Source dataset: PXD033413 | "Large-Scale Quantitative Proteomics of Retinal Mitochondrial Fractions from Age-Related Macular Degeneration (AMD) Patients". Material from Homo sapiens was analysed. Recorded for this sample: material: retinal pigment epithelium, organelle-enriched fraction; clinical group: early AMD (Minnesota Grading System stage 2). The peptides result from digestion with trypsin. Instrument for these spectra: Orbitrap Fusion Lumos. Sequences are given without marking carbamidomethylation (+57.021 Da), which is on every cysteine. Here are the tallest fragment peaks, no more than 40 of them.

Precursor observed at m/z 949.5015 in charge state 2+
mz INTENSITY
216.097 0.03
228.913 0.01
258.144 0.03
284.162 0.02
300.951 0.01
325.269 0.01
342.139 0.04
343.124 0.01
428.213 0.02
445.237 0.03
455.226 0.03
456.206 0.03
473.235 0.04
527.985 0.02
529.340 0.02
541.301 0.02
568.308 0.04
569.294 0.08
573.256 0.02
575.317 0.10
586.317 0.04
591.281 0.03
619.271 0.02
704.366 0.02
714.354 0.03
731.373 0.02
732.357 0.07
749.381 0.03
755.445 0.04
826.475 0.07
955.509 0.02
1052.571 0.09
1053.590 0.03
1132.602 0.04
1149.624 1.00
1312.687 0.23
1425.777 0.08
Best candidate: NTSGLLYPPEAPELQIR, 99%
Molecular formula: C85H136N22O27
Calculated mass: 1896.9945 Da
Mass error: -3.2 ppm
Cleavages seen: 9 of 16
Protein match: Trafficking protein particle complex subunit 8 (TRAPPC8, Q9Y2L5)
Species: Homo sapiens
Measured neutral mass: 1896.988 Da
Residues the ladder does not order: N1-T2, S3-L5, P12-E13, L14-R17
Fragment annotation:
m/z 216.10: b2
m/z 258.14: internal SGL
m/z 342.14: b4-H2O
m/z 343.12: b4-NH3
m/z 445.24: a5
m/z 455.23: b5-H2O
m/z 456.21: b5-NH3
m/z 473.24: b5
m/z 529.34: y4
m/z 568.31: b6-H2O
m/z 569.29: b6-NH3
m/z 575.32: y10^2
m/z 586.32: b6
m/z 731.37: b7-H2O
m/z 732.36: b7-NH3
m/z 749.38: b7
m/z 755.45: y6
m/z 826.48: y7
m/z 955.51: y8
m/z 1052.57: y9
m/z 1132.60: y10-NH3
m/z 1149.62: y10
m/z 1312.69: y11
m/z 1425.78: y12